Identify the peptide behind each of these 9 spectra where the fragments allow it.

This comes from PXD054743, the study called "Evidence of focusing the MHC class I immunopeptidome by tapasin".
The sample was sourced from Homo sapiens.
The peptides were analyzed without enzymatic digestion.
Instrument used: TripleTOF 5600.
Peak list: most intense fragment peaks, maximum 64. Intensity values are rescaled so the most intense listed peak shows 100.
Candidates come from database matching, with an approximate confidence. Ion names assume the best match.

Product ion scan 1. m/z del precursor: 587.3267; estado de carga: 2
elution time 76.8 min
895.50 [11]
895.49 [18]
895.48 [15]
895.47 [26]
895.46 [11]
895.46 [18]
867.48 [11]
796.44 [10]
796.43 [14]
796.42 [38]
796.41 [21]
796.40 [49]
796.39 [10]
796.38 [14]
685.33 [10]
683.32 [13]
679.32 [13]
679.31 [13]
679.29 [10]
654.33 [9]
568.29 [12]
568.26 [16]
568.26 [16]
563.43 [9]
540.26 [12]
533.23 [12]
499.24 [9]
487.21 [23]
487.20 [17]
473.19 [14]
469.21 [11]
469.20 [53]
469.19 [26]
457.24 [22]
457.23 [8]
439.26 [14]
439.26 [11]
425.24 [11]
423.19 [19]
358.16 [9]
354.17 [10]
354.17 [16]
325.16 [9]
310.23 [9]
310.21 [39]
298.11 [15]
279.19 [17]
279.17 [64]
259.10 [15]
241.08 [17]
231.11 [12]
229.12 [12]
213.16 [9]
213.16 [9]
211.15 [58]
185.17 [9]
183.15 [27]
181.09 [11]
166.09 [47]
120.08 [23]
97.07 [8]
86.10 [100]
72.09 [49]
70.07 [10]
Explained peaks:
- 166.09: y1
- 241.08: b2-H2O
- 259.10: b2
- 279.17: y2
- 310.21: int VPL
- 354.17: b3-H2O
- 457.23: int ELDV
- 469.19: b4-H2O
- 487.21: b4
- 568.26: b5-H2O
- 796.41: b7
- 867.48: a8
- 895.48: b8
Sequences that fit:
- EELDVPLVLF (confidence 99%)

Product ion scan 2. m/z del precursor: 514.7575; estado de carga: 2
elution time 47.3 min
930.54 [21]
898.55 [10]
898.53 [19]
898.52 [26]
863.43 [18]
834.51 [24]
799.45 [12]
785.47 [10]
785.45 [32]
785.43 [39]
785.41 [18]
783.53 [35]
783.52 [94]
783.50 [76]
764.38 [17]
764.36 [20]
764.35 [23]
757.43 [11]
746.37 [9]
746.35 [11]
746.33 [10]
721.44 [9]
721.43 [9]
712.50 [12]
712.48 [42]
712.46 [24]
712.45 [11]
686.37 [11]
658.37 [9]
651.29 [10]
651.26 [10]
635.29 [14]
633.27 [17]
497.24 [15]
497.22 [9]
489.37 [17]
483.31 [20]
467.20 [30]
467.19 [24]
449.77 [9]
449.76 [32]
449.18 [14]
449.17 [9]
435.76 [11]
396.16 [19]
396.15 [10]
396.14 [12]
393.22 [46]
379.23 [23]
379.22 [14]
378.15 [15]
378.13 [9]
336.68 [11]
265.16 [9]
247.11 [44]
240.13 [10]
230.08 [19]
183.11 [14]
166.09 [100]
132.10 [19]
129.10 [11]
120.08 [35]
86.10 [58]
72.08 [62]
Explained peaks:
- 72.08: imm(V)
- 86.10: imm(L/I)
- 120.08: imm(F)
- 166.09: y1
- 265.16: y2
- 378.15: b3-H2O
- 396.15: b3
- 449.17: b4-H2O
- 467.19: b4
- 633.27: b6-H2O
- 651.26: b6
- 746.35: b7-H2O
- 764.36: b7
- 863.43: b8
Sequences that fit:
- EEHAPSIVF (confidence 99%)

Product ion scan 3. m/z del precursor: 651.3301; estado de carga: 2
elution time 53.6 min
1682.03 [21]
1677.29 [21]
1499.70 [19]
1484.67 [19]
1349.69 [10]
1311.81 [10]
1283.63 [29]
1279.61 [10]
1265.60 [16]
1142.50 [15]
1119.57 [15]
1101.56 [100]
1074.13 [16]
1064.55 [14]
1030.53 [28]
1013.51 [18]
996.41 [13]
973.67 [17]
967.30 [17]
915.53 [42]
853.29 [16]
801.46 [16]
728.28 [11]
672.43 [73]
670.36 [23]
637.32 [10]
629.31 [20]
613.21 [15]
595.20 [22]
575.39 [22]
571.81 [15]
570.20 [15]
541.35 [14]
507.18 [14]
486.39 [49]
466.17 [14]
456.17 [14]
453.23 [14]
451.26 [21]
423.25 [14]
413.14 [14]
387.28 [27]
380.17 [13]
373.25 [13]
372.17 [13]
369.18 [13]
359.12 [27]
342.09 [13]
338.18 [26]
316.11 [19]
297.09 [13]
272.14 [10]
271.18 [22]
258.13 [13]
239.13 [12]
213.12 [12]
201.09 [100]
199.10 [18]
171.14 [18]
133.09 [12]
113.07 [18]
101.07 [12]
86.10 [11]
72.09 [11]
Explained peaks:
- 86.10: imm(L/I)
- 201.09: b2
- 316.11: int EAD
- 359.12: int DNE
- 613.21: b6-NH3
- 672.43: y5
- 801.46: y6
- 1013.51: y8-NH3
- 1030.53: y8
- 1101.56: y9
Sequences that fit:
- AEADNEWVVRL (confidence 90%)

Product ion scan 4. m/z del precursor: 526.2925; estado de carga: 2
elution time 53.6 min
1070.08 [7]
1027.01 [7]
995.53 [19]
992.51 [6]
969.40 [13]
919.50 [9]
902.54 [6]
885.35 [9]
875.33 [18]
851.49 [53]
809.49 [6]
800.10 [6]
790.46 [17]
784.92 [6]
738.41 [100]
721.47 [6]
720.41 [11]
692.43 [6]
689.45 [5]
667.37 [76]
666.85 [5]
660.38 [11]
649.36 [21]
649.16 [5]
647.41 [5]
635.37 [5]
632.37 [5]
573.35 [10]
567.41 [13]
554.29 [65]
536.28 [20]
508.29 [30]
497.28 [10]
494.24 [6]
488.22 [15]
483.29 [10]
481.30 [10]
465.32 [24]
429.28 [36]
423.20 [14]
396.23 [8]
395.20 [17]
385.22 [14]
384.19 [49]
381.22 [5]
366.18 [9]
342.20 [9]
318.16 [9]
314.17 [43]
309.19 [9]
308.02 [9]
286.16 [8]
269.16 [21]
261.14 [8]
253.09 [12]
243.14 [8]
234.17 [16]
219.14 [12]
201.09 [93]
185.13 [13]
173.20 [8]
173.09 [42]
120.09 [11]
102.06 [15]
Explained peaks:
- 102.06: imm(E)
- 173.09: a2
- 185.13: int LA
- 201.09: b2
- 243.14: int EL
- 269.16: y2
- 314.17: b3
- 366.18: y3-H2O
- 384.19: y3
- 423.20: int GLDH
- 497.28: y4
- 536.28: y5-H2O
- 554.29: y5
- 649.36: y6-H2O
- 667.37: y6
- 720.41: y7-H2O
- 738.41: y7
- 851.49: y8
Sequences that fit:
- AELALGLDHL (confidence 90%)

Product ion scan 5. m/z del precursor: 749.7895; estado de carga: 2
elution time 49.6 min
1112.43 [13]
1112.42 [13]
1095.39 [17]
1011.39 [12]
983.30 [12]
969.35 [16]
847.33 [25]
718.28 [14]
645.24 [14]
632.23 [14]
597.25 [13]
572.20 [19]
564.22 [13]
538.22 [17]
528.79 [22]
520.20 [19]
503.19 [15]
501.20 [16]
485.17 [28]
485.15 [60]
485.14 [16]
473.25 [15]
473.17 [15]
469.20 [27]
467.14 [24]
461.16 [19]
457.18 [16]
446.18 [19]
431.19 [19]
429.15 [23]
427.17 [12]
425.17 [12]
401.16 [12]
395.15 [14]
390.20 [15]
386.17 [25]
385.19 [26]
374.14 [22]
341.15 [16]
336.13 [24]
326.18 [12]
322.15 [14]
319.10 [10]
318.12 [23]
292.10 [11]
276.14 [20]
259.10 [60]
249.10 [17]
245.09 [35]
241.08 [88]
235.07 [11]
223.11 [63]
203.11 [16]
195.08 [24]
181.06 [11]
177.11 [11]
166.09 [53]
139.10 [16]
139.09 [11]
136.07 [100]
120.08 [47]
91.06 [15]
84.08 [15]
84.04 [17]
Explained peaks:
- 84.04: imm(E-H2O)
- 120.08: imm(F)
- 136.07: imm(Y)
- 166.09: y1
- 223.11: y2
- 241.08: b2-H2O
- 259.10: b2
- 386.17: y3
- 485.15: b4-H2O
- 632.23: b5-H2O
- 847.33: b7-H2O
- 1095.39: b9-H2O
Sequences that fit:
- EEEDFQSM(ox)TYGF (confidence 90%)

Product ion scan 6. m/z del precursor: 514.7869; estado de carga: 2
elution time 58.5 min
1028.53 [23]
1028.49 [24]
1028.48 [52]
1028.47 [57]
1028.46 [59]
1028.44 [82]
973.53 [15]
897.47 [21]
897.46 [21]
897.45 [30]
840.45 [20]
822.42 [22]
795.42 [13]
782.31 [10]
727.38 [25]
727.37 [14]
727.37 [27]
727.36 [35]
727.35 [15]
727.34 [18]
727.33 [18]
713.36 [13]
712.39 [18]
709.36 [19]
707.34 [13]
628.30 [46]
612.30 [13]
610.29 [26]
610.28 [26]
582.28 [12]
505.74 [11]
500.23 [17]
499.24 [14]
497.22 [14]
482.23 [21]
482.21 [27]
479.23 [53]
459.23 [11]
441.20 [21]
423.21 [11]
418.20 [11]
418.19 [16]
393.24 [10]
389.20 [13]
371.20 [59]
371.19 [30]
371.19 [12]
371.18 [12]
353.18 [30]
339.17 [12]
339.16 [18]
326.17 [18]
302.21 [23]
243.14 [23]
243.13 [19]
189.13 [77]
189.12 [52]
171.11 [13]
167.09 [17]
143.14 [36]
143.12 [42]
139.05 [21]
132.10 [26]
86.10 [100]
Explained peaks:
- 86.10: imm(L/I)
- 132.10: y1
- 171.11: y2-H2O
- 189.12: y2
- 302.21: y3
- 353.18: b3-H2O
- 371.19: b3
- 482.23: b4-H2O
- 500.23: b4
- 610.28: b5-H2O
- 628.30: b5
- 709.36: b6-H2O
- 727.37: b6
- 840.45: b7
- 897.47: b8
Sequences that fit:
- QELEQVLGI (confidence 95%)

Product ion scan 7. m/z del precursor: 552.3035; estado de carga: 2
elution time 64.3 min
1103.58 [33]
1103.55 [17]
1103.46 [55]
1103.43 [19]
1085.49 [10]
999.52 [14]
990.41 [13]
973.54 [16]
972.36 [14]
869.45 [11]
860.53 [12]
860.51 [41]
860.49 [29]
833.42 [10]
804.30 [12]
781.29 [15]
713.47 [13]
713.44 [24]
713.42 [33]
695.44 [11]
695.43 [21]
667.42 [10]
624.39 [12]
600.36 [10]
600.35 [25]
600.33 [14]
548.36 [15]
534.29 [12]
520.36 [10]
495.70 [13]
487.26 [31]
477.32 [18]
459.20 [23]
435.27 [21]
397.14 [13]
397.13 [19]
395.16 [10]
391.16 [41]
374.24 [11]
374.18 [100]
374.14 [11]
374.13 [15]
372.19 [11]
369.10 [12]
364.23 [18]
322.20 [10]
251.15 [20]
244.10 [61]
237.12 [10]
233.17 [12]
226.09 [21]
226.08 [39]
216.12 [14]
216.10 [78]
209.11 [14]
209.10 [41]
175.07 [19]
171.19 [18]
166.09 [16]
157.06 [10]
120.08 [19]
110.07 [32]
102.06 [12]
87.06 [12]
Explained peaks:
- 87.06: a1
- 102.06: imm(E)
- 110.07: imm(H)
- 120.08: imm(F)
- 216.10: a2
- 226.09: b2-H2O
- 237.12: y2
- 244.10: b2
- 374.13: b3-NH3
- 374.18: y3
- 374.24: int FLL
- 391.16: b3
- 435.27: int LLHA
- 477.32: int LLLH
- 487.26: y4
- 600.35: y5
- 713.44: y6
- 860.51: y7
Sequences that fit:
- NEFLLLHAF (confidence 99%)

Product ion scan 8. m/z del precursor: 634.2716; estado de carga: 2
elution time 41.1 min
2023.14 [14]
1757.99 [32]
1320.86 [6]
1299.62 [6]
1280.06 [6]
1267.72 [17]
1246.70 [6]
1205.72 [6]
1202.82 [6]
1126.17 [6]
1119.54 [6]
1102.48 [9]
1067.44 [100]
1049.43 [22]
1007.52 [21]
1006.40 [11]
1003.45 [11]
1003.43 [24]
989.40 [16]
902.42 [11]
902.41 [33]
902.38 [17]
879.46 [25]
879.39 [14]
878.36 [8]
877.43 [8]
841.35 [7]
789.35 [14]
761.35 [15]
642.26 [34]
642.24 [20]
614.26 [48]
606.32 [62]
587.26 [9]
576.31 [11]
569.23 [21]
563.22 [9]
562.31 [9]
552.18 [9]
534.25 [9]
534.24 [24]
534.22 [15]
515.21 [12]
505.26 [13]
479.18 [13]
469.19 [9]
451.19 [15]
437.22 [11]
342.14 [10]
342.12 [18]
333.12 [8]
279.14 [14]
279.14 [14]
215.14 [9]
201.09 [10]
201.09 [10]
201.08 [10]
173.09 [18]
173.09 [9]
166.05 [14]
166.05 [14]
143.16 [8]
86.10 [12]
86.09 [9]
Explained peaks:
- 86.10: imm(L/I)
- 166.05: y1
- 173.09: a2
- 201.09: b2
- 215.14: y2-CH4SO
- 279.14: y2
- 479.18: int PEDH
- 563.22: int DHYF
- 841.35: y6
- 989.40: b8
- 1003.45: y8-CH4SO
- 1049.43: y8-H2O
- 1067.44: y8
- 1102.48: b9
Sequences that fit:
- AEPEDHYFLM(ox) (confidence 85%)
- anything else (confidence 15%)

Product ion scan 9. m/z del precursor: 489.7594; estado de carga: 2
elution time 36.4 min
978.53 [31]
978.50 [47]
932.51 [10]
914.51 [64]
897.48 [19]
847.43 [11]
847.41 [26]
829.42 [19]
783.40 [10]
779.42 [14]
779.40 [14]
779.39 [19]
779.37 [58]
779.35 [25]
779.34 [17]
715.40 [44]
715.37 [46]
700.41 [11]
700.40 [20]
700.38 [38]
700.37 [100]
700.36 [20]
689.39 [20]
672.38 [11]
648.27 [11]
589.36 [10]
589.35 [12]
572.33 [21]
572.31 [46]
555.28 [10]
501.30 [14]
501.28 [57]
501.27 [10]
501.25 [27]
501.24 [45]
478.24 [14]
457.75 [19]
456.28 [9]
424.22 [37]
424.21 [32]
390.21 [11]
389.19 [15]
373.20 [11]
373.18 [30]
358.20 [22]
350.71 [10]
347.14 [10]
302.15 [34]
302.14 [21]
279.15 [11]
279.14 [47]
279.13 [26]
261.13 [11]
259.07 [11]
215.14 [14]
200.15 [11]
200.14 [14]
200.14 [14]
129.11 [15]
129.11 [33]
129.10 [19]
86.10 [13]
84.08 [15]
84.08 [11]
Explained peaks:
- 200.14: b2
- 279.14: y2
- 373.18: int APGF
- 424.21: b8^2
- 478.24: y4
- 501.24: int PGFAQ
- 501.28: b5
- 555.28: b6-NH3
- 572.31: b6
- 672.38: a7
- 700.38: b7
- 715.37: y7-CH4SO
- 779.37: y7
- 829.42: b8-H2O
- 847.41: b8
- 978.50: parent
Sequences that fit:
- KAPGFAQM(ox)L (confidence 80%)
- anything else (confidence 20%)